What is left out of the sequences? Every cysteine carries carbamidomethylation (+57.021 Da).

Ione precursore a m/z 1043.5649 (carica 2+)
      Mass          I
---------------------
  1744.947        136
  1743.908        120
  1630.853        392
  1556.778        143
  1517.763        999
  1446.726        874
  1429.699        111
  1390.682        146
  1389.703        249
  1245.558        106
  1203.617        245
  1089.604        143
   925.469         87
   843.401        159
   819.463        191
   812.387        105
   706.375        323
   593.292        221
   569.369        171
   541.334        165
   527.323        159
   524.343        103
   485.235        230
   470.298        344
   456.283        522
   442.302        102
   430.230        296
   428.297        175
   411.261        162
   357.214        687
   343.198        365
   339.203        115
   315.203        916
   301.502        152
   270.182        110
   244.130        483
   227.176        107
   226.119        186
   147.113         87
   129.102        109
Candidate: VSGVLIAGGENGNVILYDPAK [99%]
Mods: none | Elemental formula: C93H152N24O30 | Error: +2.2 ppm | Explained intensity: 72% | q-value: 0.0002 | Organism: Gallus gallus | Precursor neutral mass: 2085.115 Da | Order not fixed by the main ion series: V1-G3, G9-N11, G12-V14, P19-A20
Identified fragments:
147.113 → y1+
315.203 → y3+
430.230 → y4+
593.292 → y5+
706.375 → y6+
819.463 → y7+
1089.604 → y10+
1389.703 → y13+
1446.726 → y14+
1517.763 → y15+
1630.853 → y16+
244.130 → b3+
343.198 → b4+
456.283 → b5+
569.369 → b6+
129.102 → y1-H2O+
1429.699 → y14-NH3+
226.119 → b3-H2O+
227.176 → internal LI
270.182 → internal GVL
357.214 → internal SGVL

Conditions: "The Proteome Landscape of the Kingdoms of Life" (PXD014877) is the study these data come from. Experimental condition: organism: Gallus gallus; fraction: high-pH fraction 7. Digest: trypsin. The spectra come from Q Exactive, and fragmentation was by HCD.